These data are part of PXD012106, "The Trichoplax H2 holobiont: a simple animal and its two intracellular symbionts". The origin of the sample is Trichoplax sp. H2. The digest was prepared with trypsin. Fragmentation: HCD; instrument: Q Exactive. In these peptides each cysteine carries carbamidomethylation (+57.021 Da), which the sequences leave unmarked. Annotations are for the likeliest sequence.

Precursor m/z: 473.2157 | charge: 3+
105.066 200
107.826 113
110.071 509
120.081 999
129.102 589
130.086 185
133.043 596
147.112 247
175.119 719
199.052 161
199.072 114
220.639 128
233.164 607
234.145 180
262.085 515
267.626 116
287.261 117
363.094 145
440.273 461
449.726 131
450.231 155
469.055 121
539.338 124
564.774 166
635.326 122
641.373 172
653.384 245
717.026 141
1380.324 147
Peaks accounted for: 175.119: y1, 440.273: y3, 220.639: y3++, 539.338: y4, 653.384: y5, 564.774: y9++, 133.043: a1, 262.085: a2, 363.094: int SCD, 110.071: immonium H
Sequence: CESCDINVHKR
Est. probability: 0.99
Not ruled out: nothing close
Mods: only the fixed ones | Chemical formula: C55H92N20O20S2 | Theoretical neutral mass: 1416.6238 Da | Precursor mass error: +1.0 ppm | Matched intensity: 44% | Bond coverage: 5 of 10 | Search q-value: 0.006 | Measured neutral mass: 1416.625 Da | Residues the ladder does not order: C1-E2, S3-I6, H9-K10